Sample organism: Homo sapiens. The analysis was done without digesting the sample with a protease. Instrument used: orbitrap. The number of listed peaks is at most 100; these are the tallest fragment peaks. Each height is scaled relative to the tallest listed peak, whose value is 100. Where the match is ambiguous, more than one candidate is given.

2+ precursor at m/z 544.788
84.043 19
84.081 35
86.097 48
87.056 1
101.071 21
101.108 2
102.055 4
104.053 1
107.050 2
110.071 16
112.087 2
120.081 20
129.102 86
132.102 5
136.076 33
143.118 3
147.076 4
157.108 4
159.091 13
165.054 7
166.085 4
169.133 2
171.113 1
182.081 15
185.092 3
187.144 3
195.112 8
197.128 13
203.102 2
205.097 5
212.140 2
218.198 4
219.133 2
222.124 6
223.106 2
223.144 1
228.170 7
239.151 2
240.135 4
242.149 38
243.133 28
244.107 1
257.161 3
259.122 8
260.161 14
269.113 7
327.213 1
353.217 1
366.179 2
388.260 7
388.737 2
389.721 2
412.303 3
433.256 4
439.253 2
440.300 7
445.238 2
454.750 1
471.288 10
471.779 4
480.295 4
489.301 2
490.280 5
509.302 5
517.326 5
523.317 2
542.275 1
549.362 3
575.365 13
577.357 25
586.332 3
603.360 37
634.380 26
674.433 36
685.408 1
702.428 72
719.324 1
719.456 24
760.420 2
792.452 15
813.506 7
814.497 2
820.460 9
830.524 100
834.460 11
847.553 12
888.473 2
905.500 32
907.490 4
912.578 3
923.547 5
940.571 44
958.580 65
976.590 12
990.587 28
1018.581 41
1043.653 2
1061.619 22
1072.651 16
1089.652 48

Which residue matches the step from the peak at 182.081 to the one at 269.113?
That is a gap of 87.032, so it matches serine (S) (residue mass 87.032).

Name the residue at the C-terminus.
It is tyrosine (Y).

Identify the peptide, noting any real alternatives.
RVAIHGWSY, probability 98%

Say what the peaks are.
86.097 immonium L/I, 110.071 immonium H, 112.087 immonium R-17, 136.076 immonium Y, 159.091 immonium W, 182.081 y1, 212.140 b4-17(2+), 239.151 b2-17, 269.113 y2, 327.213 b3, 412.303 a4, 440.300 b4, 445.238 b8-18(2+), 549.362 a5, 577.357 b5, 634.380 b6, 820.460 b7, 907.490 b8

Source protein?
Dipeptidyl peptidase 9 (DPP9, Q86TI2), residues 723 to 731.

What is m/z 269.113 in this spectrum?
m/z 269.113 is assigned as y2, that is, the last 2 residues (SY), charge 1+.

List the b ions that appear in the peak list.
b3, b4, b5, b6, b7 and b8.

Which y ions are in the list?
y1 and y2.